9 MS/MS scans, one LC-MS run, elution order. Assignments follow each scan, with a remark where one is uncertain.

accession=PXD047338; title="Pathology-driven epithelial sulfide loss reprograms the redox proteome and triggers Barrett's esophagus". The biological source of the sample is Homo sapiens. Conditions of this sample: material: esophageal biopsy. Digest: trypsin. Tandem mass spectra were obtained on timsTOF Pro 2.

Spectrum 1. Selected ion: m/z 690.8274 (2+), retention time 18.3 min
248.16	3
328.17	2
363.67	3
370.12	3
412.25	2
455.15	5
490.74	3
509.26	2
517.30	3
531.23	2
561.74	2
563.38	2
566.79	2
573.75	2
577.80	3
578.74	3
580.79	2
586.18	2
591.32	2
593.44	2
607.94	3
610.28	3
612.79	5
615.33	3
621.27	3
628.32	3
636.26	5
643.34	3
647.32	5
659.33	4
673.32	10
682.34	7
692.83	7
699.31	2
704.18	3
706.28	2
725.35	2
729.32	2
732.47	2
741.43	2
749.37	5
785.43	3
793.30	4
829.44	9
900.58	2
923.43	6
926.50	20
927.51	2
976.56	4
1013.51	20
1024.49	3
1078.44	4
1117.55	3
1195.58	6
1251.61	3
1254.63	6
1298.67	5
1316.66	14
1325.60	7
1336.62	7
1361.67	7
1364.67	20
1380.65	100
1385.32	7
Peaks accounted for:
455.15 b4
580.79 y11++
706.28 b7
793.30 b8
829.44 y8
926.50 y9
1013.51 y10
1078.44 b11
1380.65 parent
Leading candidate: YGM(ox)SPPGSVADKR [0.90]
Matched intensity: 42% | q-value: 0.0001

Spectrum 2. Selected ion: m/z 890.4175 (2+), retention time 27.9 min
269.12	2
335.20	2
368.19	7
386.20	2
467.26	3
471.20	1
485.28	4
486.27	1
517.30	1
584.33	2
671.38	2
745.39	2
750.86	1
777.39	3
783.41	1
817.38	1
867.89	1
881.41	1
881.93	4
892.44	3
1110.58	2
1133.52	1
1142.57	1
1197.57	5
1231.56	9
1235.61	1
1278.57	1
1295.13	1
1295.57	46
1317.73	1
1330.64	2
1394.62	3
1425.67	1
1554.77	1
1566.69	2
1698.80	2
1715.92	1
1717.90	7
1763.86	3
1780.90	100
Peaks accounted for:
368.19 b4-H2O
386.20 b4
467.26 b5-H2O
485.28 b5
783.41 b8
881.41 parent-H2O++
1295.57 y12
1330.64 y13-CH4SO
1394.62 y13
Leading candidate: VNATVPSNM(ox)M(ox)SVNGQAK [0.60]

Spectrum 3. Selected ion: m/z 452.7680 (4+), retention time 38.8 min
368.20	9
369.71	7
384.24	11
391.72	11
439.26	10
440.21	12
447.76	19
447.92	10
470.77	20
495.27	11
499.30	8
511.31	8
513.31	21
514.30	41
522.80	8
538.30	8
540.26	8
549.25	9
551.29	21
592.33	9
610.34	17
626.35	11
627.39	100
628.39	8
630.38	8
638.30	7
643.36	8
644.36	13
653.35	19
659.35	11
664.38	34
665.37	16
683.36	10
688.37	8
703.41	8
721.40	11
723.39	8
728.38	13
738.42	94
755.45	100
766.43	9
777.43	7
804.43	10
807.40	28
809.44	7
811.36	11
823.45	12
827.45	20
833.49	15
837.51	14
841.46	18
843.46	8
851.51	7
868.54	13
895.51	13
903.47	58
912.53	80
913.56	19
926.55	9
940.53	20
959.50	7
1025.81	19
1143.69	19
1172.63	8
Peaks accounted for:
368.20 int NRP
369.71 y6-NH3++
470.77 b9++
511.31 y9-NH3++
514.30 y4
627.39 y5
653.35 b6-H2O
738.42 y6-NH3
755.45 y6
809.44 b8-H2O
827.45 b8
851.51 y7-NH3
868.54 y7
912.53 a9
940.53 b9
Leading candidate: RGKNNTVGLIQLNRPK [0.90]
Matched intensity: 46% | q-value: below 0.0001

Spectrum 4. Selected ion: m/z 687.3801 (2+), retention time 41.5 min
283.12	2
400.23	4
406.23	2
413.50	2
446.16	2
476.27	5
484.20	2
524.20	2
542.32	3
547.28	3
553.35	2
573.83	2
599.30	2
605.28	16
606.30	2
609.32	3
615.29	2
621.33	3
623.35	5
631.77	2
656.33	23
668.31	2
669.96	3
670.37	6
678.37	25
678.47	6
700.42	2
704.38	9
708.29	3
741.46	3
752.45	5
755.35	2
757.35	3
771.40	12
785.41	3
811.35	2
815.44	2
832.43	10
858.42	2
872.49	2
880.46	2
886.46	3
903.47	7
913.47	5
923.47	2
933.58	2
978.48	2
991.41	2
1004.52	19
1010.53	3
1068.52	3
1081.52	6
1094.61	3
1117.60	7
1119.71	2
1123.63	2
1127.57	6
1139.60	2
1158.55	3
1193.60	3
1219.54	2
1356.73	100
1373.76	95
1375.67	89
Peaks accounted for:
476.27 y4
542.32 b5
623.35 y11++
678.37 parent-H2O++
704.38 y6
832.43 y7
886.46 y8-NH3
903.47 y8
1004.52 y9
1010.53 b9-NH3
1117.60 y10
1373.76 parent
Leading candidate: QKLTAQVEELSK [0.99]
Matched intensity: 34% | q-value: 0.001

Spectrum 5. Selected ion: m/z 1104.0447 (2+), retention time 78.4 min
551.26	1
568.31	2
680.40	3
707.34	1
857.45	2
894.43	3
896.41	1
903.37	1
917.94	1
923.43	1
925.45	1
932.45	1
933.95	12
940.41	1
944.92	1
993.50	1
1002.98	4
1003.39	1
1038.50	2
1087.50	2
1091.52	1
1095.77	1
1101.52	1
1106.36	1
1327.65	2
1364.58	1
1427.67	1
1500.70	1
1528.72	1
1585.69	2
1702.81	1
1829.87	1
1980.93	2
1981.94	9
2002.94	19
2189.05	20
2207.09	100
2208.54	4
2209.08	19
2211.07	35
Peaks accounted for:
680.40 b6
707.34 y12++
1038.50 y9
1980.93 y17
Leading candidate: ILDPQINNNFGQSNTYQLK [0.60]

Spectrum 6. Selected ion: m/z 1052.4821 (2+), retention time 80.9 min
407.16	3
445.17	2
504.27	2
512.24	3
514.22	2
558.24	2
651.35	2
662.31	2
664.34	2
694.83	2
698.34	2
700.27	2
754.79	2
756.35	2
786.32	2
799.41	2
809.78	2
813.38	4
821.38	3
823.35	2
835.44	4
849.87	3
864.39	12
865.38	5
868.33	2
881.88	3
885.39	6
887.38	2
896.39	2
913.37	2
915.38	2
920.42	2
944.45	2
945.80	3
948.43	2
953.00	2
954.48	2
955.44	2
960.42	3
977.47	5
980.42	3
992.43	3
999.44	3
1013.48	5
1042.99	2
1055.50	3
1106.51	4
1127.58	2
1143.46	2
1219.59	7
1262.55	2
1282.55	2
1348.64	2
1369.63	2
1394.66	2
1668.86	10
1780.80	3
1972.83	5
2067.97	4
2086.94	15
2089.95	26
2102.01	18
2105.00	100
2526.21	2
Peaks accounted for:
504.27 y4
756.35 y13++
864.39 y8
868.33 b7-NH3
977.47 y9
980.42 b8-H2O
1106.51 y10
1219.59 y11
1348.64 y12
Leading candidate: VSYQDYEIEISDASEVEK [0.90]
Matched intensity: 11% | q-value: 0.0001

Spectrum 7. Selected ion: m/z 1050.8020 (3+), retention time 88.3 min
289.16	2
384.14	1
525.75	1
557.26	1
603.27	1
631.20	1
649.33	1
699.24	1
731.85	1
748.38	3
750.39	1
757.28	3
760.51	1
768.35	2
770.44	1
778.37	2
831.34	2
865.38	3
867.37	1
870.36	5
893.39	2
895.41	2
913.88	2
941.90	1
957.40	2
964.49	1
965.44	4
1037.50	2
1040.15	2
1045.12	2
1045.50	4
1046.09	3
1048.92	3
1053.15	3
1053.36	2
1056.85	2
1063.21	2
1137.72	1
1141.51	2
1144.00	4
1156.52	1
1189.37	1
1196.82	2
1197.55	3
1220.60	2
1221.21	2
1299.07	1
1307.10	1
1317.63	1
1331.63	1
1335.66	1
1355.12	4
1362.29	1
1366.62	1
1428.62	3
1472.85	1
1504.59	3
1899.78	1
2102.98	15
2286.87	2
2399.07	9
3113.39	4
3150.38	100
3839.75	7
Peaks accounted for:
748.38 y6
865.38 b8
870.36 y15++
895.41 y7
913.88 y16++
957.40 y17++
1045.12 parent-NH3+++
Leading candidate: DSM(ox)TVSEVTASISSPSEEDASEM(ox)PEFLDK [0.60]

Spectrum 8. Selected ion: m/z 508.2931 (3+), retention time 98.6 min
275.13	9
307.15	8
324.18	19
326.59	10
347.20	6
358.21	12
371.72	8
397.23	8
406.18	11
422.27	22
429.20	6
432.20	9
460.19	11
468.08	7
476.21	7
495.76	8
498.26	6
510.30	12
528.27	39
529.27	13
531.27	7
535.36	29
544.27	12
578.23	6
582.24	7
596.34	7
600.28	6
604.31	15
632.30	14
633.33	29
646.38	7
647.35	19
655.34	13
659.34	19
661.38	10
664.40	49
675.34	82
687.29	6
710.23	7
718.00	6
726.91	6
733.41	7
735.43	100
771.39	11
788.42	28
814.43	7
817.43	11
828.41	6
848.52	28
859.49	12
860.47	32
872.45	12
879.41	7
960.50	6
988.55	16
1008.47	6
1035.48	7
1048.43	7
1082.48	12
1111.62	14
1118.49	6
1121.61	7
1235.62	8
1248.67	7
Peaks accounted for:
422.27 y3
476.21 int VNDF
528.27 b5
535.36 y4
604.31 y10-NH3++
646.38 y5-H2O
647.35 a6
664.40 y5
675.34 b6
735.43 y6
771.39 b7-NH3
788.42 b7
848.52 y7
Leading candidate: AKVNDFLAEIFKK [0.99]
Matched intensity: 46% | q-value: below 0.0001

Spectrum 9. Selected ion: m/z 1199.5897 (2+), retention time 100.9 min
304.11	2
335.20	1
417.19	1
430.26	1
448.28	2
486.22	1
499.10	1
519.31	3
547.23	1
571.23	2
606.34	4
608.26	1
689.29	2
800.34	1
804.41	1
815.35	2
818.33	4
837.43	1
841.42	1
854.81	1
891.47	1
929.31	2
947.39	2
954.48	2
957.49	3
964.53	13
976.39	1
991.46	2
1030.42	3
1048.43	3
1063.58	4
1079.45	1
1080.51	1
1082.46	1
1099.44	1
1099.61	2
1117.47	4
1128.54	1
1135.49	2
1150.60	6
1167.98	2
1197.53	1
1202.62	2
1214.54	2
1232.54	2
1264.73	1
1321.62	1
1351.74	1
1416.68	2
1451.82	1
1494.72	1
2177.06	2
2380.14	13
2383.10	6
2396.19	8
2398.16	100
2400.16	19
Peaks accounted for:
304.11 b3
417.19 b4
430.26 y4-H2O
448.28 y4
519.31 y5
571.23 b6-NH3
606.34 y6
689.29 b7
800.34 b8-H2O
818.33 b8
947.39 b9
954.48 y19-NH3++
964.53 y10
1030.42 b10-H2O
1048.43 b10
1063.58 y11
1117.47 b11-H2O
1150.60 y12
2398.16 parent
Leading candidate: DSTLGNTEETSLSVSGTISAITSK [0.90]
Matched intensity: 63% | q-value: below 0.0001